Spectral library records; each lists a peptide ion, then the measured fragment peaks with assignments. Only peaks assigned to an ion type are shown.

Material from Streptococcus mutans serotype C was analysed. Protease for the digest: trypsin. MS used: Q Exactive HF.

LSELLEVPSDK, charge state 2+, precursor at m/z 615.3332
86.097   82 immonium L/I; 102.055   10 immonium E; 129.103   14 y1-H2O; 147.113   8 y1;
173.128   13 a2; 183.113   9 b2-H2O; 199.071   7 SE-H2O internal; 217.081   7 SE internal;
243.134   8 EL internal; 312.154   26 b3-H2O; 330.167   7 b3; 428.211   7 y4-H2O;
443.243   8 b4; 446.223   100 y4; 545.293   12 y5; 674.330   7 y6;
787.419   31 y7; 900.502   9 y8
ID confidence: 99%

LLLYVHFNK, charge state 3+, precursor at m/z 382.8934
84.082   11 immonium K-NH3; 86.097   100 immonium L/I; 110.072   9 immonium H; 120.081   9 immonium F;
129.102   11 y1-H2O; 130.086   2 y1-NH3; 136.076   34 immonium Y; 147.113   3 y1;
199.180   20 a2; 227.176   3 b2; 237.135   5 VH internal; 249.160   8 LY-CO internal;
261.156   2 y2; 277.154   2 LY internal; 285.136   3 HF internal; 400.199   5 YVH internal;
408.224   7 y3; 545.283   8 y4; 644.350   8 y5; 807.409   8 y6
ID confidence: 99%

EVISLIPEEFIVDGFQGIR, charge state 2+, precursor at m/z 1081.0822
175.119   2 y1; 201.123   12 a2; 229.118   12 b2; 314.208   4 a3;
324.192   2 b3-H2O; 342.201   8 b3; 356.145   3 PEE internal; 411.223   30 b4-H2O;
429.233   9 b4; 503.215   3 PEEF internal; 514.324   4 a5; 524.307   18 b5-H2O;
542.317   8 b5; 616.295   2 PEEFI internal; 677.371   37 y6; 792.394   5 y7;
891.464   5 y8; 1004.552   3 y9; 1151.619   7 y10; 1280.662   4 y11;
1409.700   2 y12; 1489.717   5 y13-NH3; 1506.759   100 y13; 1619.844   9 y14;
1732.910   2 y15; 1819.949   3 y16
ID confidence: 99%